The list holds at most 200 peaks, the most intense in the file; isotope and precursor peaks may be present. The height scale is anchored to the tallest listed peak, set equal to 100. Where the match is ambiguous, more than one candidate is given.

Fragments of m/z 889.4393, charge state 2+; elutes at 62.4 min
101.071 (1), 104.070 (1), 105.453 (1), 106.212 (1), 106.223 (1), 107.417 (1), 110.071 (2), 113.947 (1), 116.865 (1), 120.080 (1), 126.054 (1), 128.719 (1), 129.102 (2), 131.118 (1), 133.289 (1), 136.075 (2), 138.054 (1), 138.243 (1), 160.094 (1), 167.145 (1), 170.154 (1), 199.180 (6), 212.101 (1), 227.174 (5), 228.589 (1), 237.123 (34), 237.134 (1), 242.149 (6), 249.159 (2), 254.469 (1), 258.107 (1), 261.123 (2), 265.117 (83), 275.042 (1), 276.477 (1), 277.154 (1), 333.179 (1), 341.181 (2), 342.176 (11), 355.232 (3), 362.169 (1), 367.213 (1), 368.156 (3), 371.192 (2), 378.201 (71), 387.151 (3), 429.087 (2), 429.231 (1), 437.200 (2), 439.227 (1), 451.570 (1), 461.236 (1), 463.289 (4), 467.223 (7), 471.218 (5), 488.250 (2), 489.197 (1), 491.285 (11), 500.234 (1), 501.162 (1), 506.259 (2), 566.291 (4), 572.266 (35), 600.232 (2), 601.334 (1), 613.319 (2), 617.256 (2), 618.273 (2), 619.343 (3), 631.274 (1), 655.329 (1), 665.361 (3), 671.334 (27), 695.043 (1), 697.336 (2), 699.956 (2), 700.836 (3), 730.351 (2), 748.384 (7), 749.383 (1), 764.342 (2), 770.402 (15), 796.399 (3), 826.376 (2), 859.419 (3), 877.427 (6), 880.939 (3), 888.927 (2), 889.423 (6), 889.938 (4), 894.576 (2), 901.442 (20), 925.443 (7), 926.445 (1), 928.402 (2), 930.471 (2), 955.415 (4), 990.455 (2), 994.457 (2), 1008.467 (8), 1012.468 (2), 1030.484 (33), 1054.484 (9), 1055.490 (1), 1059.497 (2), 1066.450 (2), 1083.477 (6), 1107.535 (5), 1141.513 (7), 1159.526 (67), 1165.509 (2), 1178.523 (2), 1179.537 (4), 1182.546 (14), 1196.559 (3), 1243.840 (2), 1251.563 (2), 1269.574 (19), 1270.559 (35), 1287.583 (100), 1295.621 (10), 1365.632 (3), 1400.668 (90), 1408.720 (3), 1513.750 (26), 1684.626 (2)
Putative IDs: {"TYIIQEEMVVTEHVS": 0.99}
Mods: none | Elemental formula: C78H124N18O27S | Error: +2.0 ppm | Intensity explained: 82% | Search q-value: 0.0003 | Protein's organism: Bos taurus
Matched peaks:
immonium Q	101.071
immonium H	110.071
immonium Y	136.075
int. II-CO	199.180
int. II	227.174
a2	237.123
int. HV	237.134
int. IQ	242.149
int. YI-CO	249.159
int. QE	258.107
b2	265.117
int. YI	277.154
y3	342.176
int. IIQ	355.232
int. TEH	368.156
int. IQE	371.192
b3	378.201
int. QEE	387.151
int. VVTE	429.231
a4	463.289
int. VTEH	467.223
y4	471.218
int. EEMV	489.197
b4	491.285
int. IQEE	500.234
y5	572.266
b5-H2O	601.334
b5	619.343
y6	671.334
y12++	700.836
b6	748.384
b6 isotope	749.383
y7	770.402
b7-H2O	859.419
b7	877.427
y8	901.442
b8-H2O	990.455
b8	1008.467
y9-H2O	1012.468
y9	1030.484
b9	1107.535
y10-H2O	1141.513
y10	1159.526
y11-H2O	1269.574
y11-NH3	1270.559
y11	1287.583
y12	1400.668
y13	1513.750

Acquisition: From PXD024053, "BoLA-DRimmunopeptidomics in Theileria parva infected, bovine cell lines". The material is from Bos taurus. No protease was added before measurement.